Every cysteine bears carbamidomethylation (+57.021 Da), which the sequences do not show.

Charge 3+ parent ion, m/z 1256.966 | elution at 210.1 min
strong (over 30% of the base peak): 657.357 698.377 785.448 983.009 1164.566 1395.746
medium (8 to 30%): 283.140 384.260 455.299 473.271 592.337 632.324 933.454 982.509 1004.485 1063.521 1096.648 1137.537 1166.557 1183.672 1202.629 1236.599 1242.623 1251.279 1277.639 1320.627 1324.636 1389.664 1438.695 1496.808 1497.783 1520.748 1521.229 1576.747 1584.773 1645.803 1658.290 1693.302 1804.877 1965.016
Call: (carb)-LVKAFQYVETHGEVCPANWTPDSPTIKPSPAASK
ID confidence: 0.90
Bond coverage: 12 of 33
From protein: Thioredoxin-dependent peroxide reductase, mitochondrial (PRDX3, P30048)
Organism: Homo sapiens
Explained peaks:
- 1395.746: y14
- 657.357: y7
- 698.377: y14²⁺
- 983.009: y19²⁺
- 785.448: y8
- 1183.672: y12
- 1496.808: y15
- 384.260: b3
- 1804.877: b15
- 283.140: internal PAN
- 1096.648: y11
- 473.271: y5
- 1693.302: y31²⁺
- 1251.279: parent-NH3³⁺
- 1438.695: y27²⁺
- 1324.636: y25²⁺
- 1965.016: y19
- 455.299: b4
- 592.337: y12²⁺

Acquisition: Derived from Homo sapiens. Conditions of this sample: strain: LoVo. The protease here was trypsin. The method of fragmentation was HCD.